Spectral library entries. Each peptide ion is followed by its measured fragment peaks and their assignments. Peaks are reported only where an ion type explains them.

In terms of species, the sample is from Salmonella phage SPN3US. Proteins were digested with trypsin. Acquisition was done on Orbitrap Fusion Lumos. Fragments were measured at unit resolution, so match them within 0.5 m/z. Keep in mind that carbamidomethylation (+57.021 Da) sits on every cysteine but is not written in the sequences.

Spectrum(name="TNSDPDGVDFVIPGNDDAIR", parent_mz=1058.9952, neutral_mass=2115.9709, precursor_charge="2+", mz=[120.19, 175.10, 199.14, 216.19, 288.21, 303.24, 341.21, 359.25, 400.17, 418.22, 474.34, 589.36, 613.35, 630.30, 669.22, 687.36, 760.43, 786.29, 839.42, 840.40, 857.47, 858.49, 970.55, 971.50, 1048.57, 1069.53, 1216.60, 1331.63], intensity=[4, 10, 3, 10, 4, 3, 10, 12, 6, 6, 9, 3, 4, 4, 3, 3, 7, 5, 4, 5, 100, 16, 23, 5, 4, 11, 8, 7], assignment=["imm(F)", "y1+", "b2-NH3+", "b2+", "y2+", "b3+", "y3-H2O+", "y3+", "b4-H2O+", "b4+", "y4+", "y5+", "b6-NH3+", "b6+", "b7-H2O+", "b7+", "y7+", "b8+", "y8-H2O+", "y8-NH3+", "y8+", "y8+ isotope", "y9+", "y9+ isotope", "b10+", "y10+", "y11+", "y12+"])
ID confidence: confident, 99%